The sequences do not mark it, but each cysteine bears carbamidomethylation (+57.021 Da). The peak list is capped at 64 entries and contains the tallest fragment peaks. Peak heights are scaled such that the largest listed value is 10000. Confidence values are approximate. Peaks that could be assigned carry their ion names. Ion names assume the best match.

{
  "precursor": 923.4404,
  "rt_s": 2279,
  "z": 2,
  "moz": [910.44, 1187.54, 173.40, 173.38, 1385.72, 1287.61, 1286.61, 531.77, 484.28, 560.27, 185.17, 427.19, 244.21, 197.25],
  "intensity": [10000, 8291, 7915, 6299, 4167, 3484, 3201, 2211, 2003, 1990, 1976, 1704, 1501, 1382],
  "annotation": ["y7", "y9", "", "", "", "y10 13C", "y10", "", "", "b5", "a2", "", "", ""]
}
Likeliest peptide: VLDTMVNYPEFNEFK - possible
Measured neutral mass: 1844.866 Da

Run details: Species: Ferrimicrobium acidiphilum DSM 19497. Protease for the digest: trypsin. Instrument used: Orbitrap Fusion. Fragmentation used: HCD.